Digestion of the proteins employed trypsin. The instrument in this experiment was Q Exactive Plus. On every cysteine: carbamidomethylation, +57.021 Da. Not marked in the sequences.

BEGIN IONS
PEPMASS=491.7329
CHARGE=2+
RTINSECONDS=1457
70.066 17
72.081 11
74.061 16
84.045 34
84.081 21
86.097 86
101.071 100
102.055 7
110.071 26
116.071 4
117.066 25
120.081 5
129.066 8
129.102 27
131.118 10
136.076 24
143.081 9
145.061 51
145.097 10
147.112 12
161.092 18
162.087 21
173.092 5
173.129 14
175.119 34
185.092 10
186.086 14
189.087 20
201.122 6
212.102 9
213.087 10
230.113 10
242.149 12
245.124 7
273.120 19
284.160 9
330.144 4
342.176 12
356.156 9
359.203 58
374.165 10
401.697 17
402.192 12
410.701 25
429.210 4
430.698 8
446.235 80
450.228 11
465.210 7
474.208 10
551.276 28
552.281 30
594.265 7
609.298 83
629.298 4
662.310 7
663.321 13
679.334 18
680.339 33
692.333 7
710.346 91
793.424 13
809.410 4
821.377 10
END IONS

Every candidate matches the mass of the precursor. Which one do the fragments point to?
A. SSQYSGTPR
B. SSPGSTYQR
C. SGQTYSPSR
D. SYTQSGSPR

C
A count of matched b and y ions gives 2 for A, 1 for B, 8 for C and 2 for D.

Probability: 99%
Marked peaks: 70.066 P immonium, 74.061 T immonium, 84.045 Q-17 immonium, 101.071 Q immonium, 117.066 a2, 136.076 Y immonium, 145.061 b2, 175.119 y1, 185.092 int SP, 186.086 int GQ, 212.102 int QT-18, 230.113 int QT, 245.124 a3, 273.120 b3, 342.176 y3-17, 356.156 b4-18, 359.203 y3, 374.165 b4, 410.701 y7-18(2+), 429.210 y4-17, 446.235 y4, 609.298 y5, 692.333 y6-18, 710.346 y6, 821.377 y7-17